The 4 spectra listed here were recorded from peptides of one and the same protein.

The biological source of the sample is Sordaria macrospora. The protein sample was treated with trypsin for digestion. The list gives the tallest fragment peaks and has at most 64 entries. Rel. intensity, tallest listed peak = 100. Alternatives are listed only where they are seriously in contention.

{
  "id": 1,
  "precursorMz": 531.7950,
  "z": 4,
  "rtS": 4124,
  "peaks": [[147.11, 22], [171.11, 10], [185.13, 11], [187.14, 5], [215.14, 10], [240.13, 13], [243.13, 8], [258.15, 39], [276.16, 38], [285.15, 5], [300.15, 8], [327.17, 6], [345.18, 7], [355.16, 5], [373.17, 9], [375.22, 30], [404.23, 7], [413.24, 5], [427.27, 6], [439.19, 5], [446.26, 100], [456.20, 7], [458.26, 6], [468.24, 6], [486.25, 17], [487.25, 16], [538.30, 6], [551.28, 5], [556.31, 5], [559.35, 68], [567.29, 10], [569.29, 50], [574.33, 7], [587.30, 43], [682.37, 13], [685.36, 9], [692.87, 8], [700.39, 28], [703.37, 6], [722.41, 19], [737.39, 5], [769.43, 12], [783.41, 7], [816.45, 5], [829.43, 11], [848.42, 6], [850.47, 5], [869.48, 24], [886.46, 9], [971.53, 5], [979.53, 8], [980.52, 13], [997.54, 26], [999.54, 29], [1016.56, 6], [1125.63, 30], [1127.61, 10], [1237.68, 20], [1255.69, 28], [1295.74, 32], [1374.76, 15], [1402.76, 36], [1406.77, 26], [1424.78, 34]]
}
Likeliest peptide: KDELTLEGIKQFYIAVEK (0.99)
Peak annotations: 171.11 -> internal GI, 185.13 -> internal IA, 187.14 -> internal LT-CO, 215.14 -> internal LT, 243.13 -> internal EL, 258.15 -> y(2)-H2O, 276.16 -> y(2), 285.15 -> b(5)-H2O^2+, 300.15 -> internal LEG, 345.18 -> a(3), 355.16 -> b(3)-H2O, 373.17 -> b(3), 375.22 -> y(3), 404.23 -> internal KQF, 413.24 -> internal LEGI, 427.27 -> internal GIKQ, 446.26 -> y(4), 458.26 -> a(4), 468.24 -> b(4)-H2O, 486.25 -> b(4), 559.35 -> y(5), 567.29 -> internal KQFY, 569.29 -> b(5)-H2O, 587.30 -> b(5), 682.37 -> b(6)-H2O, 692.87 -> b(12)-H2O^2+, 700.39 -> b(6), 722.41 -> y(6), 769.43 -> y(13)^2+, 783.41 -> b(13)^2+, 829.43 -> b(7), 869.48 -> y(7), 886.46 -> b(8), 979.53 -> y(8)-H2O, 980.52 -> y(8)-NH3, 997.54 -> y(8), 999.54 -> b(9), 1125.63 -> y(9), 1237.68 -> b(11)-H2O, 1255.69 -> b(11), 1295.74 -> y(11), 1374.76 -> a(12), 1402.76 -> b(12), 1406.77 -> y(12)-H2O, 1424.78 -> y(12)

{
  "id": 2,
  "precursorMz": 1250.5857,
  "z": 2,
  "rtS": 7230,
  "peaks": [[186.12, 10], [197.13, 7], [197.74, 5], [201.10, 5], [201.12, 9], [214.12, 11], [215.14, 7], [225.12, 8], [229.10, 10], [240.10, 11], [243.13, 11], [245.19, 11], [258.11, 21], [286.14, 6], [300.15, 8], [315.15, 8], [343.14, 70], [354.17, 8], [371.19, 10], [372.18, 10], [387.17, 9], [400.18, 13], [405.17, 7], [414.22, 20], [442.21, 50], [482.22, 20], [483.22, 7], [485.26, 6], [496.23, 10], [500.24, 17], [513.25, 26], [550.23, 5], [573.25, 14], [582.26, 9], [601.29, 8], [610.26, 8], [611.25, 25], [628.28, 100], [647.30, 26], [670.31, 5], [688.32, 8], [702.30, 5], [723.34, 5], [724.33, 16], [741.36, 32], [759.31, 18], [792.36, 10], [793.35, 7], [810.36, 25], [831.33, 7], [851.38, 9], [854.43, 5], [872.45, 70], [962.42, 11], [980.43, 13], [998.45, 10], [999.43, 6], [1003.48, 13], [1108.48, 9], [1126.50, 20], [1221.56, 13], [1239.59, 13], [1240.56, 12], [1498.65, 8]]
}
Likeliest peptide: EIEQFYSTQIEEMPMNVADLI (0.99)
Peak annotations: 215.14 -> a(2), 225.12 -> b(2)-H2O, 243.13 -> b(2), 245.19 -> y(2), 286.14 -> internal VAD, 300.15 -> internal ADL, 343.14 -> internal PMN, 354.17 -> b(3)-H2O, 371.19 -> internal IEQ, 372.18 -> b(3), 387.17 -> internal EQF-H2O, 400.18 -> internal NVAD, 405.17 -> internal EQF, 442.21 -> internal PMNV, 482.22 -> b(4)-H2O, 500.24 -> b(4), 628.28 -> internal PMNVAD, 647.30 -> b(5), 792.36 -> b(6)-H2O, 793.35 -> b(6)-NH3, 810.36 -> b(6), 854.43 -> y(8)-H2O, 872.45 -> y(8), 980.43 -> b(8)-H2O, 998.45 -> b(8), 1003.48 -> y(9), 1108.48 -> b(9)-H2O, 1126.50 -> b(9), 1221.56 -> b(10)-H2O, 1239.59 -> b(10)

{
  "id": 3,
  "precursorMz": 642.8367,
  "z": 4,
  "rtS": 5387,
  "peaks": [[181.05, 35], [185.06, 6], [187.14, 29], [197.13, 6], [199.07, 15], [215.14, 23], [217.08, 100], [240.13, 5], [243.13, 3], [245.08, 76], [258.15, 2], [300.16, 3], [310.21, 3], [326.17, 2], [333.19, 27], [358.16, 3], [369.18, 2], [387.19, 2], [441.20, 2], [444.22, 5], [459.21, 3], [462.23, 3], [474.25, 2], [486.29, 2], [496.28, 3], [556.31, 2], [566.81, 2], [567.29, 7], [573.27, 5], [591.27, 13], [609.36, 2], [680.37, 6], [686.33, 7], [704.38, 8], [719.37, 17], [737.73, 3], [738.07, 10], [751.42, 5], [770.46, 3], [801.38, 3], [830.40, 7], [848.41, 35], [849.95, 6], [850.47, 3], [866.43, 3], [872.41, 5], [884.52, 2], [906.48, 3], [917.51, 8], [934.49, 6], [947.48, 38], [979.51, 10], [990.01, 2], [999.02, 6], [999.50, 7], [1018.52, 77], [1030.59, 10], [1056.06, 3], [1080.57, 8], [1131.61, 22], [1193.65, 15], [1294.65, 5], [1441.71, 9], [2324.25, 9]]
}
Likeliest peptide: DELTLEGIKQFYIAVEKEEWK (0.99)
Peak annotations: 187.14 -> internal LT-CO, 197.13 -> internal LT-H2O, 215.14 -> internal LT, 217.08 -> a(2), 243.13 -> internal EL, 245.08 -> b(2), 300.16 -> internal LEG, 333.19 -> y(2), 358.16 -> b(3), 441.20 -> b(4)-H2O, 444.22 -> y(3)-H2O, 459.21 -> b(4), 462.23 -> y(3), 474.25 -> y(7)^2+, 567.29 -> internal KQFY, 573.27 -> y(4)-H2O, 591.27 -> y(4), 719.37 -> y(5), 737.73 -> y(18)^3+, 830.40 -> y(6)-H2O, 848.41 -> y(6), 934.49 -> y(15)^2+, 947.48 -> y(7), 990.01 -> y(16)-H2O^2+, 999.02 -> y(16)^2+, 1018.52 -> y(8), 1131.61 -> y(9), 1294.65 -> y(10), 1441.71 -> y(11), 2324.25 -> y(19)

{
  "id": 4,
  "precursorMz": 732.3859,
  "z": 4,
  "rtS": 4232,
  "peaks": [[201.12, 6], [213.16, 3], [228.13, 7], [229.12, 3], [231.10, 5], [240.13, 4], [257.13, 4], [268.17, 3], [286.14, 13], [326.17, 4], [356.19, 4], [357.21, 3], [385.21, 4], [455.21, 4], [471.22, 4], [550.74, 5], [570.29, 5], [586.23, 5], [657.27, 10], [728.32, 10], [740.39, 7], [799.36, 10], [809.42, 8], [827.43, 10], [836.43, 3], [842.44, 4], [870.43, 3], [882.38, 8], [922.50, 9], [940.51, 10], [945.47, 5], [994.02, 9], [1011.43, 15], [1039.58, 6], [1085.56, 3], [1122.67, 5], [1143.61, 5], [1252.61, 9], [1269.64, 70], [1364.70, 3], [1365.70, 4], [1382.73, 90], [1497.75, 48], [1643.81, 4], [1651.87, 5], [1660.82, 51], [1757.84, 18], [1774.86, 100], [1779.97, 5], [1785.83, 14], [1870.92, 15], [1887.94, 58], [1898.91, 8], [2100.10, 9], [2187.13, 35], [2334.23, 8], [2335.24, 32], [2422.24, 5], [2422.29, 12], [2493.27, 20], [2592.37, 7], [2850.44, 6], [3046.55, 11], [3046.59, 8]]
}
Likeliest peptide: GIDVQQVSLVINYDLPANRENYIHR (0.99)
Peak annotations: 201.12 -> internal SL, 213.16 -> internal LV, 228.13 -> internal VQ, 229.12 -> internal ID, 257.13 -> internal QQ, 286.14 -> b(3), 326.17 -> internal DLP, 356.19 -> internal VQQ, 357.21 -> a(4), 385.21 -> b(4), 471.22 -> internal DVQQ, 740.39 -> b(7), 809.42 -> b(8)-H2O, 827.43 -> b(8), 922.50 -> b(9)-H2O, 940.51 -> b(9), 994.02 -> y(16)^2+, 1039.58 -> b(10), 1085.56 -> y(18)-NH3^2+, 1143.61 -> y(19)^2+, 1252.61 -> y(10)-NH3, 1269.64 -> y(10), 1364.70 -> y(11)-H2O, 1365.70 -> y(11)-NH3, 1382.73 -> y(11), 1497.75 -> y(12), 1643.81 -> y(13)-NH3, 1660.82 -> y(13), 1757.84 -> y(14)-NH3, 1774.86 -> y(14), 1870.92 -> y(15)-NH3, 1887.94 -> y(15), 2100.10 -> y(17), 2187.13 -> y(18)

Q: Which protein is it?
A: ATP-dependent RNA helicase eIF4A (SMACR_00367, A0A8S8ZRD4).

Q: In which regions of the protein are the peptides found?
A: KDELTLEGIKQFYIAVEK (229-246), DELTLEGIKQFYIAVEKEEWK (230-250), GIDVQQVSLVINYDLPANRENYIHR (326-350), EIEQFYSTQIEEMPMNVADLI (377-397).

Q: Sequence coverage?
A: Coverage = 68/397 residues = 17%.